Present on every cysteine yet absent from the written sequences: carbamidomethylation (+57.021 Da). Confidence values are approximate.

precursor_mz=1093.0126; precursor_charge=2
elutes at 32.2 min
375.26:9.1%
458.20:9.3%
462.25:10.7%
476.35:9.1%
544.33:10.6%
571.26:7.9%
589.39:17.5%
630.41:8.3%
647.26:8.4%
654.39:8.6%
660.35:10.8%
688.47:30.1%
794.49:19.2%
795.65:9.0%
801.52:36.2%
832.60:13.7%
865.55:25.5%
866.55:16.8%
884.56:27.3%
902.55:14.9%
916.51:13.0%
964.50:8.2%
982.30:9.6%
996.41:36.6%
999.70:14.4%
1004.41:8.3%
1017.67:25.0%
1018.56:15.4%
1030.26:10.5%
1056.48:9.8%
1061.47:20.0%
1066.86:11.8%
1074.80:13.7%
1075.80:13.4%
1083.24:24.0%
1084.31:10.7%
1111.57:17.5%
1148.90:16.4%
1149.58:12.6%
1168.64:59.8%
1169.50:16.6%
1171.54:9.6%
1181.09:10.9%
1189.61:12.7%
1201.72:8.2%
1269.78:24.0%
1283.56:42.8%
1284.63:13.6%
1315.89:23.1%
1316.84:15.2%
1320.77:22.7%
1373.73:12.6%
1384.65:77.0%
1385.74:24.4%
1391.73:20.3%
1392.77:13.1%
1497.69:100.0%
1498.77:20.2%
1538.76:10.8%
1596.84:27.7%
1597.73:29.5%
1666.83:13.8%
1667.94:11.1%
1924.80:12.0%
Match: AFGAEIVLTDGDMAM[Oxidation]QGSIDK
ID confidence: very strong, 99%
Competing matches: nothing close
Calculated mass: 2184.0079 Da | Mass error: +1.3 ppm | Share of listed intensity explained: 72% | Cleavages seen: 14 of 20 | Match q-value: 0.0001 | Neutral mass: 2184.011 Da
Interpreted peaks:
375.26,y3
462.25,y4
794.49,y7
865.55,y8
996.41,y9
1111.57,y10
1168.64,y11
1283.56,y12
1384.65,y13
1497.69,y14
1596.84,y15
476.35,b5
589.39,b6
688.47,b7
801.52,b8
902.55,b9
1017.67,b10
1189.61,b12
1320.77,b13
1391.73,b14
1538.76,b15
1666.83,b16
630.41,y6-NH3
458.20,b5-H2O
571.26,b6-H2O
884.56,b9-H2O
999.70,b10-H2O
1373.73,b14-H2O
795.65,y7 13C
866.55,y8 13C
1018.56,b10 13C
1169.50,y11 13C
1284.63,y12 13C
1385.74,y13 13C
1392.77,b14 13C
1498.77,y14 13C
1597.73,y15 13C
1667.94,b16 13C

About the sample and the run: The sample comes from Eubacterium limosum. Sample conditions: strain: ATCC 8486; genome: CP019962.1; material: cells; treatment: gamma-butyrobetaine as growth substrate; dose: 50 mM; medium: defined anaerobic low salt medium. The protease used was trypsin. Acquisition instrument: Orbitrap Fusion. Fragments were measured at unit resolution, so match them within 0.5 m/z.